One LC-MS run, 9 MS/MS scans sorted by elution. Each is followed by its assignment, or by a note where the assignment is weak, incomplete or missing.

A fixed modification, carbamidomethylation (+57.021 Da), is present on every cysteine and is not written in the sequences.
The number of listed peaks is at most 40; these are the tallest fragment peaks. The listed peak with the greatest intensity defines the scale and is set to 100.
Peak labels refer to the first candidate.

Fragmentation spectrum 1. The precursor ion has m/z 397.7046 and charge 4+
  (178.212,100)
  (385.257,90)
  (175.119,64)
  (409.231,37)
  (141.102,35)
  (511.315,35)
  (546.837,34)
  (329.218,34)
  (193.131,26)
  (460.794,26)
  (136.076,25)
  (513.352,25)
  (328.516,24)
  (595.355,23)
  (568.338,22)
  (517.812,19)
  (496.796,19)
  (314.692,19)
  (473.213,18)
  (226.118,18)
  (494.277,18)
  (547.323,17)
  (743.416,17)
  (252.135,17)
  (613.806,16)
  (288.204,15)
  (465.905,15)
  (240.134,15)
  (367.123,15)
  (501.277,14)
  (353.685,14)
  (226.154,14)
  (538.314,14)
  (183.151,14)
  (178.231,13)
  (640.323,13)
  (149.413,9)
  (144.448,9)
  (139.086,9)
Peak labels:
- 175.12: y1 +R
- 288.20: y2 +I
- 385.26: y3 +P
- 193.13: y3^2
- 513.35: y4 +K
- 314.69: y5^2 +D
- 743.42: y6 +D
- 613.81: y10-18^2
Best match: TK[GG]EDEKDDKPIR
Confidence: low, 55%
Alternatives: TKEDEK[GG]DDKPIR [low, 40%]
These differ only in where the modification sits.

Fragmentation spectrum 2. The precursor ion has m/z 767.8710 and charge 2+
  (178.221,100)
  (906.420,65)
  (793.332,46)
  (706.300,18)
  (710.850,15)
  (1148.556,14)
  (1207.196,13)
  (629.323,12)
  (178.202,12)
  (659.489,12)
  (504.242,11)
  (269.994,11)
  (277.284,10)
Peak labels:
- 504.24: y4
- 706.30: y6 +SD
- 793.33: y7 +S
- 906.42: y8 +L
- 1148.56: y9 +K[GG]
- 629.32: b5
Best match: LDSAK[GG]LSSDQNDK
Confidence: high, 90%
Formula: C61H103N19O27; Monoisotopic mass: 1533.7271 Da; Share of listed intensity explained: 49%; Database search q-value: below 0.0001

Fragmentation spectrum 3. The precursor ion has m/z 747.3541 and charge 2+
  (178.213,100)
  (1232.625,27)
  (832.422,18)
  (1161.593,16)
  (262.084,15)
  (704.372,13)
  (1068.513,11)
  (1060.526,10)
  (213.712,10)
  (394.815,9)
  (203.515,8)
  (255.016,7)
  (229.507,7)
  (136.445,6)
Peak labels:
- 704.37: y5
- 832.42: y6 +Q
- 1060.53: y8 +DL
- 1161.59: y9 +T
- 1232.63: y10 +A
- 262.08: b2 +TC
Best match: TCATDLQTK[GG]ADR
Confidence: high, 90%
Formula: C58H100N20O24S; Monoisotopic mass: 1492.6940 Da; Share of listed intensity explained: 39%; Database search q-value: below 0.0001

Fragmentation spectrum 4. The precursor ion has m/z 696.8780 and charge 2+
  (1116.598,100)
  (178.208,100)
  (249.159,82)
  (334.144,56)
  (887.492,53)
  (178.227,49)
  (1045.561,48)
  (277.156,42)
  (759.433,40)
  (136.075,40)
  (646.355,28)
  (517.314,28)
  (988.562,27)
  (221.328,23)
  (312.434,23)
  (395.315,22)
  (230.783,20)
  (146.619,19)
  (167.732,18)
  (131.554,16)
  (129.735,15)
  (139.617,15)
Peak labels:
- 517.31: y4
- 646.36: y5 +E
- 759.43: y6 +L
- 887.49: y8 +GA
- 988.56: y9 +T
- 1045.56: y10 +G
- 1116.60: y11 +A
- 277.16: b2 +IY
- 249.16: a2
- 136.08: imm. Y
Best match: IYAGTGALEGK[GG]AK
Confidence: high, 85%
Alternatives: IYAGTGALEGKAK[GG] [very low, 10%]
These differ only in where the modification sits.
Formula: C61H101N17O20; Monoisotopic mass: 1391.7409 Da; Share of listed intensity explained: 56%; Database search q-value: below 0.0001

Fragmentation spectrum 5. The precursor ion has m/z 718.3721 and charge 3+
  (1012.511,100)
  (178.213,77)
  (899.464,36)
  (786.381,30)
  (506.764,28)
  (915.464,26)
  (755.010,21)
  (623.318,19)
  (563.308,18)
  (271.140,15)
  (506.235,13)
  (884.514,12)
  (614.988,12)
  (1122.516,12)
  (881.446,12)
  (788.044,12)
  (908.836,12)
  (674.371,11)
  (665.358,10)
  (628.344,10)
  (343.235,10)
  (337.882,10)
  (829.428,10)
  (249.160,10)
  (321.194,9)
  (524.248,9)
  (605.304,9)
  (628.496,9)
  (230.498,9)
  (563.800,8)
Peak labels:
- 665.36: y7
- 915.46: y9 +SY
- 1012.51: y10 +P
- 506.76: y10^2
- 524.25: b5
- 623.32: b6 +V
- 786.38: b7 +Y
- 899.46: b8 +L
- 506.24: b5-18
- 605.30: b6-18
- 881.45: b8-18
Best match: GEHSIVYLK[GG]PSYAFGSVGK
Confidence: high, 90%
Formula: C99H149N25O29; Monoisotopic mass: 2152.0953 Da; Share of listed intensity explained: 51%; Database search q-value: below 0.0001

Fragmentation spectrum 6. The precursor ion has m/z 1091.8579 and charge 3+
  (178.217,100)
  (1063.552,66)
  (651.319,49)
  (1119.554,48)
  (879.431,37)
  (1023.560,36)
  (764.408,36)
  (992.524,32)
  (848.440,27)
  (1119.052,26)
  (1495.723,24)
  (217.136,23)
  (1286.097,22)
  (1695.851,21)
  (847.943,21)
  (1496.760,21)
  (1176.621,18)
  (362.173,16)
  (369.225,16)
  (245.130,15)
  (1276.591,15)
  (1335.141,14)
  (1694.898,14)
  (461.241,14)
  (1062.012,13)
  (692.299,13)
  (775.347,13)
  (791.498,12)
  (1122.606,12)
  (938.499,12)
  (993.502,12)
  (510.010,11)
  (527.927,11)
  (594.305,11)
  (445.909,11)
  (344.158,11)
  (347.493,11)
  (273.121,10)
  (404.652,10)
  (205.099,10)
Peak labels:
- 594.31: y5
- 651.32: y6 +G
- 764.41: y7 +L
- 879.43: y8 +D
- 992.52: y9 +L
- 1063.55: y10 +A
- 1176.62: y11 +L
- 1119.05: y20^2
- 245.13: b2 +ML
- 1062.01: y19-17^2
- 1276.59: y23-17^2
- 217.14: a2
- 273.12: GTN internal
- 344.16: PTY-18 internal
- 362.17: PTY internal
- 461.24: PTYV internal
- 1119.55: y20^2 isotope
Best match: MLPTYVCATPDGTEK[GG]GDFLALDLGGTNFR
Confidence: high, 90%
Formula: C143H221N37O47S2; Monoisotopic mass: 3272.5482 Da; Share of listed intensity explained: 49%; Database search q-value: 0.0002

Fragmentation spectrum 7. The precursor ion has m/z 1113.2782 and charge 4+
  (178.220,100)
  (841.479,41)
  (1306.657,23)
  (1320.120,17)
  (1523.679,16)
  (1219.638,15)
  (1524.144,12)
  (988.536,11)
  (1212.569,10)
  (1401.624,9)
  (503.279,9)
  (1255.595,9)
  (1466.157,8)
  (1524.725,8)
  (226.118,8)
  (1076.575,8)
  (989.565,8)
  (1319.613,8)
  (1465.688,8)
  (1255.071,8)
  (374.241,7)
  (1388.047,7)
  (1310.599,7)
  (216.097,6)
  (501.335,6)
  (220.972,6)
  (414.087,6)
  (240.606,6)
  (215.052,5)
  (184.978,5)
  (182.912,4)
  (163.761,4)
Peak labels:
- 374.24: y3 +INK
- 503.28: y4 +E
- 841.48: y7 +PQI
- 988.54: y8 +F
- 1219.64: y11 +GSS
- 1306.66: y12 +S
- 1310.60: y22^2
- 216.10: b2 +TN
- 1255.07: b22^2
- 1319.61: b23^2 +E
- 1465.69: b25^2 +YE
- 1320.12: b23^2 isotope
Best match: TNPK[GG]GTISVGVDATDLFDRYDEEYEDVSGSSFPQIEINK
Confidence: high, 90%
Formula: C193H293N49O72; Monoisotopic mass: 4449.0772 Da; Share of listed intensity explained: 39%; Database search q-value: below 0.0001

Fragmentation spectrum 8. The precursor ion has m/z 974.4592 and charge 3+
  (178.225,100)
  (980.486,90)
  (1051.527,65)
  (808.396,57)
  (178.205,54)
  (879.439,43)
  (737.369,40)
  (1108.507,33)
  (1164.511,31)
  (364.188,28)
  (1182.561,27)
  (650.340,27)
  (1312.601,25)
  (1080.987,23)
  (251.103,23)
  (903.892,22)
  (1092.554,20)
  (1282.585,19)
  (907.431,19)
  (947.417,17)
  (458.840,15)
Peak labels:
- 650.34: y6
- 737.37: y7 +S
- 808.40: y8 +A
- 879.44: y9 +A
- 980.49: y10 +T
- 1051.53: y11 +A
- 1182.56: y12 +M
- 907.43: b6
Best match: EK[GG]LCYVALDFEQEMATAASSSSLEK
Confidence: high, 90%
Formula: C124H197N31O46S2; Monoisotopic mass: 2920.3470 Da; Share of listed intensity explained: 47%; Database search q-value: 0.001

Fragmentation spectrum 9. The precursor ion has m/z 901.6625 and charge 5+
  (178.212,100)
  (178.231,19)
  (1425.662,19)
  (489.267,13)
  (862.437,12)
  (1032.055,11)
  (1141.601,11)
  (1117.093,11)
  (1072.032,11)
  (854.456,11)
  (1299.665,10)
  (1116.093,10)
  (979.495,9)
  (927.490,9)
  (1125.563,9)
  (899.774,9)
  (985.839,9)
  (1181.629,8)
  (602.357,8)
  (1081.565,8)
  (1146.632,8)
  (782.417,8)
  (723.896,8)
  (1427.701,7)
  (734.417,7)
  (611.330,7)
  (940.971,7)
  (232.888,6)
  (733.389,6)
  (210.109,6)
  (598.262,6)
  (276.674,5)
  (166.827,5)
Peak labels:
- 489.27: y5
- 602.36: y6 +I
- 733.39: y7 +M
- 862.44: y8 +E
- 1425.66: y13
- 940.97: y17^2
- 1299.67: b10
- 1032.06: b17^2
- 1081.57: b18^2 +V
- 1181.63: b20^2 +SL
- 1116.09: b19-18^2
Best match: NDSYTLHK[GG]ILPNKVDPLVSLMMVEKVPDSTYEMIGGLDK
Confidence: moderate, 75%
Alternatives: NDSYTLHKILPNK[GG]VDPLVSLMMVEKVPDSTYEMIGGLDK [very low, 10%]
These differ only in where the modification sits.

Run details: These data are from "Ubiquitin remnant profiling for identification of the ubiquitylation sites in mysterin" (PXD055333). The sample was sourced from Homo sapiens. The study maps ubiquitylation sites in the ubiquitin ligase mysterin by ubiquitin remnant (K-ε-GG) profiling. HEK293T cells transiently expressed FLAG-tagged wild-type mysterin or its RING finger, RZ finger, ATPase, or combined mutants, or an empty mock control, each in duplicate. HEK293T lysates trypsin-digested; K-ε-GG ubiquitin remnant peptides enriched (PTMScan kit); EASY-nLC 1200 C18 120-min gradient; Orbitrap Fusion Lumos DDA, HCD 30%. The sample: strain: HEK293T; material: cells; genotype: mysterin RING finger mutant (H4014N) overexpression; extract: K-ε-GG ubiquitin remnant peptide enrichment. Cleaved with trypsin. Which instrument and fragmentation? Orbitrap Fusion Lumos and HCD.